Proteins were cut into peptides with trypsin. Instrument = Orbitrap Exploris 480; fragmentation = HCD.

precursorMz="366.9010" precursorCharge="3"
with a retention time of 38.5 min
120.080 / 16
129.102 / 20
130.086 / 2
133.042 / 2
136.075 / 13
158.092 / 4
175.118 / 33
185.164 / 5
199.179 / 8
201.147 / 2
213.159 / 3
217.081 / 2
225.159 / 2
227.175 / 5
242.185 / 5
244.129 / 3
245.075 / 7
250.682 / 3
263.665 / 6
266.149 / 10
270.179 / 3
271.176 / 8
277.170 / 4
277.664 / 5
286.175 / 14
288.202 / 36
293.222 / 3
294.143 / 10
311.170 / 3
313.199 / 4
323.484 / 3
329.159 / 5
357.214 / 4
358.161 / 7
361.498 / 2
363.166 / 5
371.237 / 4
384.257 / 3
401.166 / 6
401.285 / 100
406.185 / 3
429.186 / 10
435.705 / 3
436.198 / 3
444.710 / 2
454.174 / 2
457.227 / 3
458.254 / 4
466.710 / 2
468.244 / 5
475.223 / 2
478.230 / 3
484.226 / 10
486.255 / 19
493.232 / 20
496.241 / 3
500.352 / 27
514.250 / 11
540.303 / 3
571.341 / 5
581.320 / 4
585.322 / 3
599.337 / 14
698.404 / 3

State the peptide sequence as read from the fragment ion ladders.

Since the precursor at m/z 366.9010 has charge 3+, its neutral mass is 1097.681 Da.

With water plus a proton (19.018) as the starting point, the y ladder from the C-terminus reads:
y1 175.118: +156.100 = R
y2 288.202: +113.084 = L/I
y3 401.285: +113.083 = L/I
y4 500.352: +99.067 = V
From the end of the y ladder to the whole peptide (MH+): 598.34 = a stretch of undetermined residues

The b-ion series, read from the N-terminus, with a start of 1.007 (one proton):
b2 242.185: +241.178 = perhaps K + L/I (order unknown)
b3 357.214: +115.029 = D
b4 486.255: +129.041 = E
b5 599.337: +113.082 = L/I
b6 698.404: +99.067 = V
Delta (MH+ - H2O - last b): 382.27 = a stretch of undetermined residues

So far the sequence reads [241.178]DELVLLR, with masses in place of the unread parts. L stands for leucine or isoleucine, which have the same mass.

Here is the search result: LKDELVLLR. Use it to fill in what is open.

- LK: calculated 241.179, observed 241.178
Peptide mass: 1097.681 Da (calculated).

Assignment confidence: very strong, 98%
Explained peaks: 175.118 -> y(1) | 288.202 -> y(2) | 401.285 -> y(3) | 201.147 -> y(3)++ | 500.352 -> y(4) | 250.682 -> y(4)++ | 242.185 -> b(2) | 357.214 -> b(3) | 486.255 -> b(4) | 599.337 -> b(5) | 698.404 -> b(6) | 158.092 -> y(1)-NH3 | 271.176 -> y(2)-NH3 | 384.257 -> y(3)-NH3 | 225.159 -> b(2)-NH3 | 468.244 -> b(4)-H2O | 581.320 -> b(5)-H2O | 571.341 -> a(5) | 185.164 -> internal LV-CO | 199.179 -> internal LL-CO | 213.159 -> internal LV | 217.081 -> internal DE-CO | 227.175 -> internal LL | 244.129 -> internal KD | 245.075 -> internal DE | 358.161 -> internal DEL | 457.227 -> internal DELV